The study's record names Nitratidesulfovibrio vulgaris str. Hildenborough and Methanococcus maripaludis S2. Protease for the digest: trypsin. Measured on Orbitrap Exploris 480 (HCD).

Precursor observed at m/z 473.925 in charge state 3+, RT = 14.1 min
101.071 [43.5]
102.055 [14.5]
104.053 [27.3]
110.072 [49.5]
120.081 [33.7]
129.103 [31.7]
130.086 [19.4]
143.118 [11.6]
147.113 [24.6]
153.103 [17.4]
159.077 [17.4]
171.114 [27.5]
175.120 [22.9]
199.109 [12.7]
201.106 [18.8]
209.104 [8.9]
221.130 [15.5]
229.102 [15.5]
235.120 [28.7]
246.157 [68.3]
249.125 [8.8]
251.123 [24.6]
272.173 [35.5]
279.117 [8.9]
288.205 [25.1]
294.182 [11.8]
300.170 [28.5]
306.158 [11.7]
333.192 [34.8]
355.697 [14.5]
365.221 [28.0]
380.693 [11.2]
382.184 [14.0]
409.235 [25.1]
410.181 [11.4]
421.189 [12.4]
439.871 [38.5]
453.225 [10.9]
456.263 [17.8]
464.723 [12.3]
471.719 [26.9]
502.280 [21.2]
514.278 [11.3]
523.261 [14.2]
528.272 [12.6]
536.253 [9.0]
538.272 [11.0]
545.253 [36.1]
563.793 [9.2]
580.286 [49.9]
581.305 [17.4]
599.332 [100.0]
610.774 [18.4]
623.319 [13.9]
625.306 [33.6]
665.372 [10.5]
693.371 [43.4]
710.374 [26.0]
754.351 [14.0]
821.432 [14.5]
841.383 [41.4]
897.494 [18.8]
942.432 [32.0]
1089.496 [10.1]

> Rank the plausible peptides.
TGNHLGIQPHAFK 99%

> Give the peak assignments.
- 599.332: y5
- 580.286: b6
- 110.072: imm(H)
- 101.071: imm(Q)
- 693.371: b7
- 120.081: imm(F)
- 129.103: y1-H2O
- 300.170: y5++
- 365.221: y3
- 147.113: y1
- 502.280: y4
- 130.086: y1-NH3
- 897.494: y8
- 159.077: b2
- 821.432: b8
- 523.261: b5
- 382.184: a4
- 528.272: b10++
- 294.182: y2
- 306.158: int PHA
- 410.181: b4
- 453.225: int PHAF
- 665.372: a7
- 563.793: b11++
Further peaks fit a co-eluting peptide: TPMFTSESEHPR (3+), giving y1 175.120, b2 199.109, y2 272.173, y3 409.235, y4 538.272, y5 625.306, y6 754.351, y7 841.383, y8 942.432, y9 1089.496